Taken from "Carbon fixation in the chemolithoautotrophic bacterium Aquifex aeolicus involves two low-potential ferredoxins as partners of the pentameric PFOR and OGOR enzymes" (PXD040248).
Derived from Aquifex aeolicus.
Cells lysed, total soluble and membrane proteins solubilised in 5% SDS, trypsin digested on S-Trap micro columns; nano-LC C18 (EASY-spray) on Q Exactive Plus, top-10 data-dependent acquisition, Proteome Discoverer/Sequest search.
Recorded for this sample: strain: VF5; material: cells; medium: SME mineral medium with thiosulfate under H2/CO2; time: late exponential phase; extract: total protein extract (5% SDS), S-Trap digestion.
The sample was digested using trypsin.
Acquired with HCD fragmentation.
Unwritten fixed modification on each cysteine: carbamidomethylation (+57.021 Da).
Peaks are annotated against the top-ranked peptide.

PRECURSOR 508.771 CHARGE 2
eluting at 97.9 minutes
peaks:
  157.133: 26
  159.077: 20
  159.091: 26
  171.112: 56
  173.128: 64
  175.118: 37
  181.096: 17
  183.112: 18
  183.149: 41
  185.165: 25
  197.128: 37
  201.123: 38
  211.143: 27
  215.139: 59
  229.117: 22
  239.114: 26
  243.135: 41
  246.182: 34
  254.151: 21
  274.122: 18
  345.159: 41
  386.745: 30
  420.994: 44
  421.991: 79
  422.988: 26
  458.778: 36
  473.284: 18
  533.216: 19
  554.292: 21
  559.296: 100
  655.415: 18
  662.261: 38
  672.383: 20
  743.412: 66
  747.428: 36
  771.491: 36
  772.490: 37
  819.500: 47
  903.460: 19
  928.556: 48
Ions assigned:
175.118 y1
559.296 y4
672.383 y5
743.412 y6
903.460 y7
274.122 b2
345.159 b3
159.091 imm W
Plausible peptides: {"LCAIPWTR": 0.99}
PTMs: only the fixed ones
Formula: C46H73N13O11S
Share of listed intensity explained: 23%
Bonds covered: 5 of 7
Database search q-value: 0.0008
From protein: Uncharacterized protein aq_250 (aq_250, O66611)